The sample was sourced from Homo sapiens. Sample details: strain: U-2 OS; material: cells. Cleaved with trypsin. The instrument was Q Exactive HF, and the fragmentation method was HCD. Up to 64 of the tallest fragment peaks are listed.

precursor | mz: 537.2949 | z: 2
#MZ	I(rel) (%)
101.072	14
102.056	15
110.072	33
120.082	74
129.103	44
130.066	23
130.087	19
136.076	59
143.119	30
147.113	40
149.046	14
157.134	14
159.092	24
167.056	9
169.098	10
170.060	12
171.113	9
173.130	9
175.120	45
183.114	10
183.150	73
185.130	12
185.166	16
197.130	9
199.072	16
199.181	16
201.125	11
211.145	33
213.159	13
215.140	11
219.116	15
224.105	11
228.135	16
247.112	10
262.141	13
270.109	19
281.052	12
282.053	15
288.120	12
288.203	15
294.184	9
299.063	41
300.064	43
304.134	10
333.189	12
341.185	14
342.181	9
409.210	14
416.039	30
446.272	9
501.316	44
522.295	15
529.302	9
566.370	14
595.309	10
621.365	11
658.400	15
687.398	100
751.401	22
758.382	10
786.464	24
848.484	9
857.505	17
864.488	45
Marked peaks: 175.120 [y1 +R]; 288.203 [y2 +L]; 501.316 [y4 +NV]; 687.398 [y5 +W]; 786.464 [y6 +V]; 857.505 [y7 +A]; 288.120 [b3 +ESA]; 199.072 [b2-H2O]; 270.109 [b3-H2O]; 102.056 [a1]; 159.092 [imm W]
What it could be:
#1 ESAVWNVLR (prob. 0.99)
Modified residues: none; Molecular formula: C48H76N14O14; Monoisotopic mass: 1072.5665 Da; Intensity explained: 24%; Cleavages seen: 6 of 8; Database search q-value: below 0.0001; From protein: Necdin (NDN, Q99608); Precursor neutral mass: 1072.575 Da